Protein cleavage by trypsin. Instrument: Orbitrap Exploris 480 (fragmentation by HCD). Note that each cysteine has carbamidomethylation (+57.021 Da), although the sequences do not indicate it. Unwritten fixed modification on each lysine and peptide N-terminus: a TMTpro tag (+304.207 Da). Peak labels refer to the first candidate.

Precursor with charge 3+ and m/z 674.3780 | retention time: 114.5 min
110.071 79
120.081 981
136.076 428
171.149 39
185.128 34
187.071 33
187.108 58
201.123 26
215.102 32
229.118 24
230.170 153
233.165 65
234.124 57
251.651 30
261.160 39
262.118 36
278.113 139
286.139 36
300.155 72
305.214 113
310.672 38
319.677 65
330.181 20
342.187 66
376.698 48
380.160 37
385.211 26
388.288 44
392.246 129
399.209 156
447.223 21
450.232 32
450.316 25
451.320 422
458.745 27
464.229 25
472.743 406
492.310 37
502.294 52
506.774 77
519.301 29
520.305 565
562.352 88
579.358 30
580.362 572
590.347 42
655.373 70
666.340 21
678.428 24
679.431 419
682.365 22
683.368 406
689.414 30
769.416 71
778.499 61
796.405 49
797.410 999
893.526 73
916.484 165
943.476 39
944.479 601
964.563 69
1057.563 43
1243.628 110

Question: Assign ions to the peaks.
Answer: 451.320 -> y1, 580.362 -> y2, 679.431 -> y3, 778.499 -> y4, 893.526 -> y5, 964.563 -> y6, 392.246 -> b1, 520.305 -> b2, 683.368 -> b3, 797.410 -> b4, 944.479 -> b5, 1057.563 -> b6, 1243.628 -> b8, 562.352 -> y2-H2O, 502.294 -> b2-H2O, 666.340 -> b3-NH3, 492.310 -> a2, 655.373 -> a3, 769.416 -> a4, 916.484 -> a5, 185.128 -> int(IA), 187.071 -> int(AD), 187.108 -> int(DV-CO), 201.123 -> int(VE-CO), 215.102 -> int(DV), 229.118 -> int(VE), 233.165 -> int(FI-CO), 234.124 -> int(NF-CO), 261.160 -> int(FI), 262.118 -> int(NF), 278.113 -> int(YN), 286.139 -> int(ADV), 300.155 -> int(IAD), 447.223 -> int(FIAD), 120.081 -> imm F, 136.076 -> imm Y, 305.214 -> cleaved tag

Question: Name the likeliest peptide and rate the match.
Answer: {"SQYNFIADVVEK": "confident, 99%"}

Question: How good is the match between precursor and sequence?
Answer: From the calculated m/z, 674.3782, an error of -0.2 ppm follows.

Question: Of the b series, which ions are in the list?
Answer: b1, b2, b3, b4, b5, b6 and b8.

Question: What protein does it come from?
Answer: Serine protease HTRA2, mitochondrial (HTRA2, O43464), residues 145 to 156.

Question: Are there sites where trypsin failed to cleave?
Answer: The peptide contains none.